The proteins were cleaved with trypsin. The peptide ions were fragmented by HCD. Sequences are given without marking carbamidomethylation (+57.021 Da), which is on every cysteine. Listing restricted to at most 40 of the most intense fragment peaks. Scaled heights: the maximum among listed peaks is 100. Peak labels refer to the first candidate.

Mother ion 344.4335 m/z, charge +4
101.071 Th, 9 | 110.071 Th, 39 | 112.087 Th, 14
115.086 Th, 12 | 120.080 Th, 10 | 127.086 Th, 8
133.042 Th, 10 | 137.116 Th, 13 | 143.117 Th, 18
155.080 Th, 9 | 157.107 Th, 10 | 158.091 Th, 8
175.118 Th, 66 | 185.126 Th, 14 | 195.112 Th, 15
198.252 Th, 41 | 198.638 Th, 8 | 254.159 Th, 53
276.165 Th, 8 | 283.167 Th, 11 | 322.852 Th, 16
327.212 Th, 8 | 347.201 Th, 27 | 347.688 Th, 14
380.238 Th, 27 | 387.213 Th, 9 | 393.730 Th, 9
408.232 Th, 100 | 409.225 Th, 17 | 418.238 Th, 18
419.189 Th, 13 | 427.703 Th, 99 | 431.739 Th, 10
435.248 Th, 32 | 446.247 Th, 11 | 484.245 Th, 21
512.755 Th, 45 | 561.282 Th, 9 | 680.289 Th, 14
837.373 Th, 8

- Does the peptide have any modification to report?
  None to report.

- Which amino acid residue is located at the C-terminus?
  R (arginine).

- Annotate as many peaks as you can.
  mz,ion
175.118,y1
409.225,y3
283.167,y4²⁺
347.688,y5²⁺
427.703,y6²⁺
484.245,y7²⁺
512.755,y8²⁺
561.282,y9²⁺
254.159,b2
408.232,b4
157.107,y1-H2O
158.091,y1-NH3
837.373,y6-NH3
419.189,y6-NH3²⁺
380.238,a4
127.086,internal PG-CO
155.080,internal PG
195.112,internal PP
110.071,immonium H
112.087,immonium R-NH3
133.042,immonium C(cam)

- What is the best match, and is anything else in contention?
  RPPGICERPHR [99%]

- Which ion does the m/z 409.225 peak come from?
  Identity of m/z 409.225: y3 - the last 3 residues (PHR), charge 1+.

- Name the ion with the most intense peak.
  At m/z 408.232 the ion is b4, which denotes the first 4 residues (RPPG), charge 1+.

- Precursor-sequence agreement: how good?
  The computed m/z is 344.4347; the error is therefore -3.6 ppm.

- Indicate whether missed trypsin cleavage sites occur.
  None.